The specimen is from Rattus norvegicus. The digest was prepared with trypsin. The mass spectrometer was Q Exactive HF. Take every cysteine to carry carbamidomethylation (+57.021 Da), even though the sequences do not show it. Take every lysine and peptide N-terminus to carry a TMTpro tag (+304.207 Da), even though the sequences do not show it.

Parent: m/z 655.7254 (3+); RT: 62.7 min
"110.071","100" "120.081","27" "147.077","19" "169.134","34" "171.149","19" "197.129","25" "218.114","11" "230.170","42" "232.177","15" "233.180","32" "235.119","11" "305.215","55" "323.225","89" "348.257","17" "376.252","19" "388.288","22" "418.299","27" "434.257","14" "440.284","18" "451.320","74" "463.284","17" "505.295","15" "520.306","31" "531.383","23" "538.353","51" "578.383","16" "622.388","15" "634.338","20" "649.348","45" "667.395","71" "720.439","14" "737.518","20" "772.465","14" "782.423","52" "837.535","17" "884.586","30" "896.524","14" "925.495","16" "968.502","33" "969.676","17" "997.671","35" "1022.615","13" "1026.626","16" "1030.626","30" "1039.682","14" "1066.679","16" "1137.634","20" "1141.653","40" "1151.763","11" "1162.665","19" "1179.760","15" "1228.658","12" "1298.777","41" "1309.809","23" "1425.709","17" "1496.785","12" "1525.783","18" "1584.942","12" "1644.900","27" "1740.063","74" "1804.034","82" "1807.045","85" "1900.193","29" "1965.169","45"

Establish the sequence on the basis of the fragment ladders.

Taking the precursor at m/z 655.7254 with its charge of 3+, we get a neutral mass of 1964.154 Da.

y ions read from the C-terminal end; the starting point is water plus a proton (19.018):
y1 451.320: +432.302 = K(+304.21)
y3 667.395: +216.075 = tentatively D + T, or E + S, order unknown
y4 782.423: +115.028 = perhaps D
y5 968.502: +186.079 = W
y7 1228.658: +260.156 = tentatively F + L/I, order unknown
Whole peptide (MH+) minus the last y ion: 736.50 = K(+304.21) with the terminal +304.21

b ladder from the N-terminus, baseline proton = 1.007:
b1 737.518: +736.511 = K(+304.21) with the terminal +304.21
b2 884.586: +147.068 = F
b3 997.671: +113.085 = L/I
b5 1298.777: +301.106 = tentatively D + W, order unknown
Delta mass, final b ion to full peptide (MH+ minus water): 648.37 = unidentified residues

That gives KFLW[115.028 Da][216.075 Da]K; these steps do not settle the rest. Mass does not tell L from I, so L stands for either.

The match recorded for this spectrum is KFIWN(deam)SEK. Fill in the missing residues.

Gap 115.028 -> N(deam) (115.027)
Gap 216.075 -> SE (216.075)
Its calculated mass is 1964.155 Da, and the precursor gives 1964.154.

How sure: very high
Peak assignments:
  120.08 F immonium
  305.22 cleaved tag
  451.32 y1
  667.40 y3
  737.52 b1
  782.42 y4
  884.59 b2
  968.50 y5
  969.68 a3
  997.67 b3
  1228.66 y7
  1298.78 b5
  1965.17 p